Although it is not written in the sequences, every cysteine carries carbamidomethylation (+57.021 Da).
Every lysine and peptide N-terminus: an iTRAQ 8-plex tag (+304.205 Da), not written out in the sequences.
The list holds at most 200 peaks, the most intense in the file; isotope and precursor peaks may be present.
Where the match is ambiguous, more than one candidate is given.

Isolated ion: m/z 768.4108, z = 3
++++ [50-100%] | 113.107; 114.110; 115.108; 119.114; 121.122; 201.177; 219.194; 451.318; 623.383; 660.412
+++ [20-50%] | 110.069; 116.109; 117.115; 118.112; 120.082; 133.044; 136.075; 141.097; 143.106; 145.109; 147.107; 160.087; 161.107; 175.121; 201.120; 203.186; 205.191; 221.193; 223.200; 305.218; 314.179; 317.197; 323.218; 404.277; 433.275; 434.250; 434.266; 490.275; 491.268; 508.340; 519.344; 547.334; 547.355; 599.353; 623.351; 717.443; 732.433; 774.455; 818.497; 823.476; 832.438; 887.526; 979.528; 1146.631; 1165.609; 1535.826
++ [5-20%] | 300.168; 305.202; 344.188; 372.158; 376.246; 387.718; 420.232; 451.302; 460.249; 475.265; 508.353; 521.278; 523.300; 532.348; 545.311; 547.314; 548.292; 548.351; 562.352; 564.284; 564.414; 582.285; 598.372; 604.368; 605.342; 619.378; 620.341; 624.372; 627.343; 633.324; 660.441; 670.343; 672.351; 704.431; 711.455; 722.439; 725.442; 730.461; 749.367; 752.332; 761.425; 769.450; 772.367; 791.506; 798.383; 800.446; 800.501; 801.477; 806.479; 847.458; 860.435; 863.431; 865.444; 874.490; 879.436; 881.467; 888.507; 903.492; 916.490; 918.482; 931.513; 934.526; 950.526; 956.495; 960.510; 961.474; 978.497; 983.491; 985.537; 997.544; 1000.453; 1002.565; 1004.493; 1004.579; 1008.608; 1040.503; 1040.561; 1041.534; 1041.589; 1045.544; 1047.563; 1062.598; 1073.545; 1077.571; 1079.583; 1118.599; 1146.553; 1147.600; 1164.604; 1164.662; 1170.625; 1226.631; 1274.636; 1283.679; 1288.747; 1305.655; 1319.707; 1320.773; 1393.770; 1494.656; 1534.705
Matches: {"EILGTCVSVGCTVDGK": "almost certain"}
Mods: only the fixed ones | Calculated mass: 2302.2122 Da | Residues whose order the peaks leave open: C6-V7, V9-G10, V13-D14
Peak assignments: 113.107: tag reporter | 114.110: tag reporter | 115.108: tag reporter | 116.109: tag reporter | 117.115: tag reporter | 118.112: tag reporter | 119.114: tag reporter | 121.122: tag reporter | 133.044: Imm-C(cam) | 434.250: b1 | 451.318: y1 | 508.340: y2 | 519.344: a2 | 547.334: b2 | 605.342: y3-H2O | 660.412: b3 | 704.431: y4-H2O | 717.443: b4 | 722.439: y4 | 818.497: b5 | 823.476: y5 | 960.510: b6-H2O | 983.491: y6 | 1077.571: b7 | 1146.631: b8-H2O | 1164.604: b8 | 1226.631: y9

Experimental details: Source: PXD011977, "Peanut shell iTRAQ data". Species sampled: Arachis hypogaea. Conditions of this sample: run type: fraction series; material: shell; extract: high-pH reversed-phase peptide fraction; itraq channels: mixed treatment conditions. Digestion enzyme: trypsin. The instrument used was TripleTOF 5600.